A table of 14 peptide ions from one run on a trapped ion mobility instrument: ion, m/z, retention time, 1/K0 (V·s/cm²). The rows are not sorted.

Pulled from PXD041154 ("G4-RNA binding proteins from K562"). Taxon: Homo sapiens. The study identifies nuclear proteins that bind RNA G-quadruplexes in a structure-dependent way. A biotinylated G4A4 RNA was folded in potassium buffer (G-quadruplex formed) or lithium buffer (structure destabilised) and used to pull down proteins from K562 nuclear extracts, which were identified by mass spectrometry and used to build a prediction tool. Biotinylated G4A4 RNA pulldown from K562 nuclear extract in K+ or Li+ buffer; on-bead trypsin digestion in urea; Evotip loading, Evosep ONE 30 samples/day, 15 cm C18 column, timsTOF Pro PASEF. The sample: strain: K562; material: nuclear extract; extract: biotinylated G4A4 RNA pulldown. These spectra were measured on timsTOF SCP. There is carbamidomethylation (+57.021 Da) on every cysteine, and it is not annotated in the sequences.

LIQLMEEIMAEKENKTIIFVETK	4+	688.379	38.8	0.880
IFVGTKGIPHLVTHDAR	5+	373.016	19.7	0.752
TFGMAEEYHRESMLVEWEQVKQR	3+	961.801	28.6	1.138
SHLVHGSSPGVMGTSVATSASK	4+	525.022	14.1	0.879
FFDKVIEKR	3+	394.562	16.5	0.719
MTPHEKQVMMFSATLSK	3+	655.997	22.9	0.869
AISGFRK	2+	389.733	22.8	0.760
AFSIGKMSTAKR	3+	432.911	15.1	0.747
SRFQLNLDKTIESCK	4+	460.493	22.7	0.799
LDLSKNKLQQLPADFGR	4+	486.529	26.0	0.827
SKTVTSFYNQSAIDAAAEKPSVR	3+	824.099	21.5	1.048
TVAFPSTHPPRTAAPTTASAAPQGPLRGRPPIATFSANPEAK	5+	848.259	22.7	1.054
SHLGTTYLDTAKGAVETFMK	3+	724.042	34.0	0.971
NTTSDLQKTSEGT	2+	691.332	11.5	0.918